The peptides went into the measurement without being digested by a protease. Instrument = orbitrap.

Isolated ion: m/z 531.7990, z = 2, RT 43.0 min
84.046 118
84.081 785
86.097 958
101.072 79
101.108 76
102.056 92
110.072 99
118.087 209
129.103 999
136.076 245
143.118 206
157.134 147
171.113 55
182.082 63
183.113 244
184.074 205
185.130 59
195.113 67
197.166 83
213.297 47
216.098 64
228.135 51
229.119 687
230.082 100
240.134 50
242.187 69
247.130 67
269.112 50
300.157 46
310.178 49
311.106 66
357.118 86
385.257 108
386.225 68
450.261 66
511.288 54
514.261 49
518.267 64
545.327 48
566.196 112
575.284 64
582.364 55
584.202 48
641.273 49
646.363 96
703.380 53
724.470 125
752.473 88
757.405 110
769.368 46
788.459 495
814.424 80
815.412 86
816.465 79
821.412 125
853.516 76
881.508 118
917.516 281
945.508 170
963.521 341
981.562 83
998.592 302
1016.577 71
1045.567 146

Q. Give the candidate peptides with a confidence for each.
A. KLM(+15.99)EKGIEV (confidence 99%)

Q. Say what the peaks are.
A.
Imm-E-H2O 84.046
Imm-K-NH3 84.081
Imm-L/I 86.097
a1 101.108
Imm-E 102.056
y1 118.087
y2-H2O 229.119
b2 242.187
y2 247.130
internal GIE 300.157
b4 518.267
y5 545.327
b5-CH4SO 582.364
b5 646.363
b6 703.380
b7-CH4SO 752.473
b7 816.465
y7 821.412
b8-CH4SO 881.508
a8 917.516
b8 945.508